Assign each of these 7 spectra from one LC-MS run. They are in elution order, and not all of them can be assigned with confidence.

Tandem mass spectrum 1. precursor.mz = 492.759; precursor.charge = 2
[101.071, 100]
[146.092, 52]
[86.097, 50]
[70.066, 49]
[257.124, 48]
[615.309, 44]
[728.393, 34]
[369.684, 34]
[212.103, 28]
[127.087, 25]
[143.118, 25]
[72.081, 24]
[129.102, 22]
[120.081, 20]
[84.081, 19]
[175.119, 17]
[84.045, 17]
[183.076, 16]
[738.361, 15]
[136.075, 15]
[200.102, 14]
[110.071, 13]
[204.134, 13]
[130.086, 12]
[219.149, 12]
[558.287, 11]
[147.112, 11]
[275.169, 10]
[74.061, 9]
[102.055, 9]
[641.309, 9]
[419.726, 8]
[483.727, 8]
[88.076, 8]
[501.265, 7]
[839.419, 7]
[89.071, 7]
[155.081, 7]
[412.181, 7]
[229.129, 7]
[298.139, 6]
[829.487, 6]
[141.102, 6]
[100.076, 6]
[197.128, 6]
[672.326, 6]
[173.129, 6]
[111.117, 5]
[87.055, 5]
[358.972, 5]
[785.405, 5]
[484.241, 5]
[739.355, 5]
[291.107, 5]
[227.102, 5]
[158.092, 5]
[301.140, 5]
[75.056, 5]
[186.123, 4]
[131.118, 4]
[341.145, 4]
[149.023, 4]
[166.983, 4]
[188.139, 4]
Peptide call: [Carbamidomethyl]-AQIGGPEAGK (speculative) or [Carbamidomethyl]-AQLGGPEAGK (speculative)
Mass alone cannot separate the I and L versions.
Fragment ions under the best match: 70.066 = imm. P; 84.045 = imm. E-H2O; 84.081 = imm. K-NH3; 86.097 = imm. L/I; 101.071 = a1; 102.055 = imm. E; 127.087 = int(GP-CO); 129.102 = y1-H2O; 130.086 = y1-NH3; 147.112 = y1; 155.081 = int(GP); 186.123 = y2-H2O; 204.134 = y2; 212.103 = int(GGP); 227.102 = int(PE); 229.129 = a2; 257.124 = b2; 275.169 = y3; 298.139 = int(PEA); 341.145 = int(GGPE); 419.726 = y9-H2O²⁺; 484.241 = prec-NH3²⁺; 501.265 = y5; 558.287 = y6; 615.309 = y7; 728.393 = y8; 839.419 = y9-NH3

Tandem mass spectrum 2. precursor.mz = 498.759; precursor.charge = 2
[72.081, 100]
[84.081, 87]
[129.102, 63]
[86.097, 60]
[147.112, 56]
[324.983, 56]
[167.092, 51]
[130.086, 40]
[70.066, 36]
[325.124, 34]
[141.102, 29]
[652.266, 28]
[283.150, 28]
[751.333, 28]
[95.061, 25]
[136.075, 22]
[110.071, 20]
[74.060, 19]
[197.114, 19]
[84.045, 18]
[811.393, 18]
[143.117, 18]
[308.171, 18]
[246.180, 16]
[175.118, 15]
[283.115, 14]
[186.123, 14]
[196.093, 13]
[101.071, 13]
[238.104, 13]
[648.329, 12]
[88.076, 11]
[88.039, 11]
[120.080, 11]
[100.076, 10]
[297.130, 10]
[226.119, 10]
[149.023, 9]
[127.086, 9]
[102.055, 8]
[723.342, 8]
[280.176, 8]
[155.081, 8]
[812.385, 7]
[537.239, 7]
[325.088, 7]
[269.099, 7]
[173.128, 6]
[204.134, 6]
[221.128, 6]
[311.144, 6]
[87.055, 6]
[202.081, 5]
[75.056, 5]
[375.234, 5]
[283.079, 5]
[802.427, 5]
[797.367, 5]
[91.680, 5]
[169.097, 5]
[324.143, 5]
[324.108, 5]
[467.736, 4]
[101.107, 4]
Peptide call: [Carbamidomethyl]-HLNDDVVK (tentative) or H[Carbamidomethyl]LNDDVVK (tentative)
Same sequence; the site is what is uncertain.
Fragment ions under the best match: 72.081 = imm. V; 84.081 = imm. K-NH3; 86.097 = imm. L/I; 87.055 = imm. N; 88.039 = imm. D; 101.107 = imm. K; 110.071 = imm. H; 129.102 = y1-H2O; 130.086 = y1-NH3; 147.112 = y1; 167.092 = a1; 246.180 = y2; 280.176 = a2; 308.171 = b2; 537.239 = b4; 652.266 = b5; 723.342 = a6; 751.333 = b6; 802.427 = y7

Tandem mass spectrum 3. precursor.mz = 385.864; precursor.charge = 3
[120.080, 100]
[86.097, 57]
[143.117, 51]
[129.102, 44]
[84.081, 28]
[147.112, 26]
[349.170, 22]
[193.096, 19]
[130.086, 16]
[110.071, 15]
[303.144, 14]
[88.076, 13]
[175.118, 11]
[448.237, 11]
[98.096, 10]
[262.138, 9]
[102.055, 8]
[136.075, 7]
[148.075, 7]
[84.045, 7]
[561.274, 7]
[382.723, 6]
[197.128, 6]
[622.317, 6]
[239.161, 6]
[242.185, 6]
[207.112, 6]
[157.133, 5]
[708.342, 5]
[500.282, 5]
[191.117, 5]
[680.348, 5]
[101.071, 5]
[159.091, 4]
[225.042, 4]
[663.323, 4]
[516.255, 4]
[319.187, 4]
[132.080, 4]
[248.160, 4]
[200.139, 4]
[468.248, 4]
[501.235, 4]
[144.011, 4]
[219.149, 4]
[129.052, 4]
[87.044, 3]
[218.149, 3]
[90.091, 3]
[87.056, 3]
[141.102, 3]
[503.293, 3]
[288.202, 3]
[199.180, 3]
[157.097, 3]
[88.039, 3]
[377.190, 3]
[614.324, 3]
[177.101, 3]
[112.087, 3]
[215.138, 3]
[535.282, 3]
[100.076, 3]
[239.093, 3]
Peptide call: [Carbamidomethyl]-YRPSFVSDK (fair)
Fragment ions: 84.081 = imm. K-NH3; 88.039 = imm. D; 112.087 = imm. R-NH3; 120.080 = imm. F; 129.102 = y1-H2O; 130.086 = y1-NH3; 136.075 = imm. Y; 147.112 = y1; 193.096 = a1; 262.138 = y2; 349.170 = y3; 377.190 = b2; 448.237 = y4; 468.248 = y8²⁺; 561.274 = b4; 680.348 = a5; 708.342 = b5

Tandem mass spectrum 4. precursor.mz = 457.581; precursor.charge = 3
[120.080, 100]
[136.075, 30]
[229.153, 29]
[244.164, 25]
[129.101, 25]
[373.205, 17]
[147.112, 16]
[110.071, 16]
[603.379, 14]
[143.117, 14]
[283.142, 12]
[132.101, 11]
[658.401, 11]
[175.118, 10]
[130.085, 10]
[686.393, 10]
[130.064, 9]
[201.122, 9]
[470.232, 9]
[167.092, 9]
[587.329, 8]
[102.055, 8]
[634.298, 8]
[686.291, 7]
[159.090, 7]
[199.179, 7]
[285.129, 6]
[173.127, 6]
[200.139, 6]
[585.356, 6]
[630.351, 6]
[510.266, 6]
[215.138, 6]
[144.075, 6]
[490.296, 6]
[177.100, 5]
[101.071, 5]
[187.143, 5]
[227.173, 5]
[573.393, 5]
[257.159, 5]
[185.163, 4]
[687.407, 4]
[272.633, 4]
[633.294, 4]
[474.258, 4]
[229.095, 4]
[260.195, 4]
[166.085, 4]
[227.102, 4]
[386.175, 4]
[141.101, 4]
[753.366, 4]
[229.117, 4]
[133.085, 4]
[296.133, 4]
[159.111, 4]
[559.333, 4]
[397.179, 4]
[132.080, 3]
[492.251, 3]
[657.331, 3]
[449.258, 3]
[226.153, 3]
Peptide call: [Carbamidomethyl]-HTTIFEVLPEK (tentative) or H[Carbamidomethyl]TTIFEVLPEK (speculative)
Same sequence; the site is what is uncertain.
Fragment ions under the best match: 102.055 = imm. E; 110.071 = imm. H; 120.080 = imm. F; 129.101 = y1-H2O; 130.085 = y1-NH3; 147.112 = y1; 167.092 = a1; 296.133 = b2; 373.205 = y3; 397.179 = b3; 492.251 = b4-H2O; 510.266 = b4; 585.356 = y5; 657.331 = b5

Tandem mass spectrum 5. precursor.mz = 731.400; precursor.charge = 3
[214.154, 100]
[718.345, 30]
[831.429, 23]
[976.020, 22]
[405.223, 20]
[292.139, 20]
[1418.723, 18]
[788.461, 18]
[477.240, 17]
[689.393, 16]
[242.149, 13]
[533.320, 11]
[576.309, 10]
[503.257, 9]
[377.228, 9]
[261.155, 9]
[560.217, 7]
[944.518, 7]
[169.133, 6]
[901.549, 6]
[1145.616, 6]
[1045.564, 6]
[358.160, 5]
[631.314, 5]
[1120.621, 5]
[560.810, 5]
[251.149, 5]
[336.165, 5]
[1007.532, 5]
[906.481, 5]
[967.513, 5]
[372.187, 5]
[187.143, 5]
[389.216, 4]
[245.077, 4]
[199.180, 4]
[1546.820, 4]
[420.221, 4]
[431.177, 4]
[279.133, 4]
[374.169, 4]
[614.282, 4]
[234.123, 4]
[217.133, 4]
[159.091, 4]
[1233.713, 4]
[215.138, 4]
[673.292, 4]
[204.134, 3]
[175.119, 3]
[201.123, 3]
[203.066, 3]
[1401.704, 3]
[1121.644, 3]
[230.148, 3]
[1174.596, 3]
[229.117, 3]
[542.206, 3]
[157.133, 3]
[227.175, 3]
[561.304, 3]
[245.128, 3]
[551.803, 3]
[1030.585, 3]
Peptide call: [Carbamidomethyl]-ALPGHLKPFETLLSQNQGGK (fair)
Fragment ions: 187.143 = int(TL-CO); 199.180 = int(LL-CO); 201.123 = int(LS); 204.134 = y2; 214.154 = a2; 215.138 = int(TL); 217.133 = int(PF-CO); 227.175 = int(LL); 242.149 = b2; 245.128 = int(PF); 251.149 = int(HL); 261.155 = y3; 292.139 = int(PGH); 372.187 = y4-NH3; 374.169 = int(PFE); 389.216 = y4; 405.223 = int(LPGH); 503.257 = y5; 533.320 = int(PGHLK); 614.282 = y6-NH3; 631.314 = y6; 718.345 = y7; 831.429 = y8; 944.518 = y9; 967.513 = y18-NH3²⁺; 976.020 = y18²⁺; 1045.564 = y10; 1174.596 = y11; 1401.704 = y13-NH3; 1418.723 = y13; 1546.820 = y14

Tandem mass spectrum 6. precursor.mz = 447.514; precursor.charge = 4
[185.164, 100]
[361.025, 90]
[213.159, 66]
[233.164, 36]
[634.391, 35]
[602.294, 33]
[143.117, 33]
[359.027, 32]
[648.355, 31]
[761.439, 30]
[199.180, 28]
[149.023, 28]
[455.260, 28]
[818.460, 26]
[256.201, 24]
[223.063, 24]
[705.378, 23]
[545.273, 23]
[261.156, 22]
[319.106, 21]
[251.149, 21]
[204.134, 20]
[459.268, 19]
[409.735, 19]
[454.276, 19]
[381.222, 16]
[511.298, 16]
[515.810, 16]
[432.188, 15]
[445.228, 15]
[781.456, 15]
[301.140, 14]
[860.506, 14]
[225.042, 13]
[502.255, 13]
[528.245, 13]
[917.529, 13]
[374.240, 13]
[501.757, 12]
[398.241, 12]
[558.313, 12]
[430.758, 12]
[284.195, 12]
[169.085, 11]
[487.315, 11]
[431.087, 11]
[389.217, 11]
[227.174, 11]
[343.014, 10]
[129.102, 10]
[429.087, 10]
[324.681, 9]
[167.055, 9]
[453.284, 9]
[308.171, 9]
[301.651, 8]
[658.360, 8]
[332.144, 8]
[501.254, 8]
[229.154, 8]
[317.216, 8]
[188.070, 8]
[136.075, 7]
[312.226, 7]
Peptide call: LLGNM[Oxidation]IVIVLGH[Carbamidomethyl]HLGK (tentative) or LLGNM[Oxidation]IVIVLGHH[Carbamidomethyl]LGK (speculative)
Same sequence; the site is what is uncertain.
Fragment ions under the best match: 129.102 = y1-H2O; 199.180 = a2; 204.134 = y2; 227.174 = b2; 256.201 = a3; 284.195 = b3; 308.171 = int(HLG); 312.226 = int(VIV); 317.216 = y3; 319.106 = int(GNM[Oxidation]); 324.681 = y5²⁺; 398.241 = b4; 409.735 = y7²⁺; 432.188 = int(LGNM[Oxidation]); 445.228 = int(H[Carbamidomethyl]HL); 454.276 = y4; 459.268 = y8²⁺; 515.810 = y9²⁺; 528.245 = b5-NH3; 545.273 = b5; 648.355 = y5; 658.360 = b6; 705.378 = y6; 818.460 = y7; 917.529 = y8

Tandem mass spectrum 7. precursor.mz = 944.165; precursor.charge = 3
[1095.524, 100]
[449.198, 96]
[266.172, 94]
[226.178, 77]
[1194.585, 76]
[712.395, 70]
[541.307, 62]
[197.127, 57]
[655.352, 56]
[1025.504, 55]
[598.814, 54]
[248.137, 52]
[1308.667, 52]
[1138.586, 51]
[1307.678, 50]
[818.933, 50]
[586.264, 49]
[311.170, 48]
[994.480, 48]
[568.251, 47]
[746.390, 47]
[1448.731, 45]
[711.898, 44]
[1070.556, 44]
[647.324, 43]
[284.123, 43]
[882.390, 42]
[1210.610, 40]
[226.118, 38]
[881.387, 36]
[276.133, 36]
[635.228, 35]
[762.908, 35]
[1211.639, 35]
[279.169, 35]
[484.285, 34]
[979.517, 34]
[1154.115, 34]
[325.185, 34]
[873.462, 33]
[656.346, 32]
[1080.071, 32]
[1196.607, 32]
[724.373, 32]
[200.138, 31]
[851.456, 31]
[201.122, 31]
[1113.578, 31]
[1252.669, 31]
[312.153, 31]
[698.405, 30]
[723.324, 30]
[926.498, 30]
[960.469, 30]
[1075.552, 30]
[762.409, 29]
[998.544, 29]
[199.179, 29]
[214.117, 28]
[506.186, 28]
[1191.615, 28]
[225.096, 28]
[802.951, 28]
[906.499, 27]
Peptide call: VDPVNFKLLSHC[Carbamidomethyl]LLVTLASHHPADF (firm)
Modified residues: carbamidomethylation on C12; Peptide ends: one end was not made by the enzyme
Fragment ions: 284.123 = int(PAD); 311.170 = int(PVN); 312.153 = b3; 449.198 = y4; 568.251 = y5-H2O; 586.264 = y5; 723.324 = y6; 762.409 = b13²⁺; 762.908 = b13²⁺ iso1; 818.933 = b14²⁺; 881.387 = y8; 994.480 = y9; 1080.071 = y19²⁺; 1095.524 = y10; 1194.585 = y11; 1210.610 = y21²⁺; 1307.678 = y12; 1308.667 = y23²⁺

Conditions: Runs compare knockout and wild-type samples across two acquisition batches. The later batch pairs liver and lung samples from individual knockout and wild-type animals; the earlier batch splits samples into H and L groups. Conditions of this sample: material: lung. Protease: trypsin. Fragmentation was carried out by HCD.